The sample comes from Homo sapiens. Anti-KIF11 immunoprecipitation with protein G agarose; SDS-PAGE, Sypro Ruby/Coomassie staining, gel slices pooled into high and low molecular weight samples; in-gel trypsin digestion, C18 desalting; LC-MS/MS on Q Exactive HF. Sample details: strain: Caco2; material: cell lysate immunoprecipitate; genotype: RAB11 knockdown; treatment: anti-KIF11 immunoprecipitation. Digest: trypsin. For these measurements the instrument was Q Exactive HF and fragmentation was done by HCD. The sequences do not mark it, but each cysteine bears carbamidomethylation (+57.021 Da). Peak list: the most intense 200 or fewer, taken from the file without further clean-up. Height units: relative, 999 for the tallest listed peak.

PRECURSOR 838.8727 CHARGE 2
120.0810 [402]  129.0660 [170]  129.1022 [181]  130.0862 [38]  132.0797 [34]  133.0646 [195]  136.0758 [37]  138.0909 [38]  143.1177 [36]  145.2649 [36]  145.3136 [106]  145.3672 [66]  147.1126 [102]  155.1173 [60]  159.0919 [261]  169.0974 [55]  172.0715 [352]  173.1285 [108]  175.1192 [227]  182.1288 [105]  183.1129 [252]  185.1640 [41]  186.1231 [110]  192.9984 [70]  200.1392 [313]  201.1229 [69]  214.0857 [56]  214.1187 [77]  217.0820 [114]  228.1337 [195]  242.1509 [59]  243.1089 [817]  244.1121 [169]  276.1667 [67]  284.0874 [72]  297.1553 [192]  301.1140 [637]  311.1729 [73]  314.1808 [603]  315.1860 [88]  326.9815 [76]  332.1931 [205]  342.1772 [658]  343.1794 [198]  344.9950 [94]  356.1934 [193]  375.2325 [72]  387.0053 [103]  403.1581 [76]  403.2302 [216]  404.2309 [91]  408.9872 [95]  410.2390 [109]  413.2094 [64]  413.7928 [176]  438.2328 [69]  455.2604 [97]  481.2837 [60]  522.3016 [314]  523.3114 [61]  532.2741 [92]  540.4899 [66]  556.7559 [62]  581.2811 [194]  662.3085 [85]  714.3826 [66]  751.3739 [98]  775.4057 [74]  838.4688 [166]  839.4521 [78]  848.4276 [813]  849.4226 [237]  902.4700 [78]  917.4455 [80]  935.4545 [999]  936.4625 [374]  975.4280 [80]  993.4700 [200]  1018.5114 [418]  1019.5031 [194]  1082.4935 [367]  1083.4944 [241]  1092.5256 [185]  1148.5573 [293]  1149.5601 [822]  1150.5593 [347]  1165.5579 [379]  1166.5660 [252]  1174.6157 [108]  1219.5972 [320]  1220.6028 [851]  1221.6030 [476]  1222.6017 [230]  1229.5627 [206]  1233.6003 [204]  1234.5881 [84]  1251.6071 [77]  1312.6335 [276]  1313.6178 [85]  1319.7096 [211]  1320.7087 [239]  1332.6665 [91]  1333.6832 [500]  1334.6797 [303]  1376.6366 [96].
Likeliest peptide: NGEFFM[+15.9949]SPNDFVTR
Conf.: near certain
Elemental formula: C74H105N19O24S | Theoretical neutral mass: 1675.7301 Da | Error: +0.5 ppm | Matched intensity: 30% | Organism: Homo sapiens | Order not shown by the fragments: N1-G2, N9-D10
Interpreted peaks: 175.1192: y1+ | 276.1667: y2+ | 375.2325: y3+ | 522.3016: y4+ | 751.3739: y6+ | 848.4276: y7+ | 935.4545: y8+ | 1082.4935: y9+ | 1229.5627: y10+ | 1376.6366: y11+ | 172.0715: b2+ | 301.1140: b3+ | 917.4455: y8-H2O+ | 1165.5579: y10-CH4SO+ | 1312.6335: y11-CH4SO+ | 284.0874: b3-NH3+ | 120.0810: immonium F | 936.4625: y8+ isotope | 1083.4944: y9+ isotope | 1166.5660: y10-CH4SO+ isotope